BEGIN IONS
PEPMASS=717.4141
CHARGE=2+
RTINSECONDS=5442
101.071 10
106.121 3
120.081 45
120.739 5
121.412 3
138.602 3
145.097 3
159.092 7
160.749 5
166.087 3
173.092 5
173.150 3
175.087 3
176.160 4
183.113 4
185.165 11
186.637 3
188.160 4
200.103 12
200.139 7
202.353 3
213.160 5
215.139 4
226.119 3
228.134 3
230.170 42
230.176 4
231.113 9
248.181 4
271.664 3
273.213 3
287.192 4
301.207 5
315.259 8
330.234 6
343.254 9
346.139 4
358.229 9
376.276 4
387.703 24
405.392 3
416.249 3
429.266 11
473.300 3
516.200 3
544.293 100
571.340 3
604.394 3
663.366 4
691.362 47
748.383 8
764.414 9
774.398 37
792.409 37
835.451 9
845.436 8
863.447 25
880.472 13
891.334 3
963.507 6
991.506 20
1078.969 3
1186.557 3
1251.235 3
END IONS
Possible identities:
1) [+229.1629]-GAADFTAQVIVL (0.99)
Elemental formula: C63[13C]4H109N14[15N]O19; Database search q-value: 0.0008; Measured neutral mass: 1432.814 Da; Peptide ends: one end was not made by the enzyme; Residues whose order the peaks leave open: V9-L12
Fragment matches:
- 101.071: immonium Q
- 120.081: immonium F
- 145.097: int TA-CO
- 173.092: int TA
- 200.103: int AQ
- 200.139: int QV-CO
- 213.160: y2-H2O
- 228.134: int QV
- 230.170: whole tag
- 287.192: b1
- 330.234: a2
- 358.229: b2
- 429.266: b3
- 544.293: b4
- 663.366: a5
- 691.362: b5
- 764.414: a6
- 774.398: b6-H2O
- 792.409: b6
- 835.451: a7
- 845.436: b7-H2O
- 863.447: b7
- 963.507: a8
- 991.506: b8

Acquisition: The specimen is from Drosophila melanogaster. Conditions of this sample: material: whole embryos; time: 3-5 h after egg laying (post-MZT); extract: iPOND streptavidin pull-down of EdU-labelled nascent chromatin; multiplexed conditions: EdU pulse and thymidine chase replicates. Digestion: trypsin. Fragmentation was carried out by HCD.